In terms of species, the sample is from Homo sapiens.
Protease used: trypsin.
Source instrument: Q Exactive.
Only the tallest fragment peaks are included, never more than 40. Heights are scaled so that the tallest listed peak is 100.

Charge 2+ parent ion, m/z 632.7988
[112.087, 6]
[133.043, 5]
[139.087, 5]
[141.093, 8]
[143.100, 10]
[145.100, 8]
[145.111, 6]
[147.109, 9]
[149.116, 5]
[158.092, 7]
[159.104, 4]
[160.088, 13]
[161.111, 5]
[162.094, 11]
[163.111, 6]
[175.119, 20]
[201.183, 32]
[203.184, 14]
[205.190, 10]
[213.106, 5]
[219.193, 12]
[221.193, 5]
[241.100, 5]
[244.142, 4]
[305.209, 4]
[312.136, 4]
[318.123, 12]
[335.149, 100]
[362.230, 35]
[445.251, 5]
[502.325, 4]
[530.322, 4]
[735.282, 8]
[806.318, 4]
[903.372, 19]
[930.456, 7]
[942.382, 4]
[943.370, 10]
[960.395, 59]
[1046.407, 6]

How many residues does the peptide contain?
9 residues.

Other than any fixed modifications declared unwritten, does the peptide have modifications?
Yes, list an iTRAQ 8-plex tag on the N-terminus and carbamidomethylation on C8.

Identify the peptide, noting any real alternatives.
[iTRAQ8plex]-GPAGNNDC[Carbamidomethyl]R (prob. 0.99)

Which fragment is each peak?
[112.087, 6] imm(R-NH3)
[133.043, 5] imm(C(cam))
[139.087, 5] none
[141.093, 8] none
[143.100, 10] none
[145.100, 8] none
[145.111, 6] none
[147.109, 9] none
[149.116, 5] none
[158.092, 7] y1-NH3
[159.104, 4] none
[160.088, 13] none
[161.111, 5] none
[162.094, 11] none
[163.111, 6] none
[175.119, 20] y1
[201.183, 32] none
[203.184, 14] none
[205.190, 10] none
[213.106, 5] none
[219.193, 12] none
[221.193, 5] none
[241.100, 5] none
[244.142, 4] none
[305.209, 4] none
[312.136, 4] none
[318.123, 12] y2-NH3
[335.149, 100] y2
[362.230, 35] b1
[445.251, 5] none
[502.325, 4] a3
[530.322, 4] b3
[735.282, 8] y6
[806.318, 4] y7
[903.372, 19] y8
[930.456, 7] b7
[942.382, 4] none
[943.370, 10] none
[960.395, 59] none
[1046.407, 6] none

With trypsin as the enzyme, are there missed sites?
No missed cleavages.

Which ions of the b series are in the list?
b1, b3 and b7.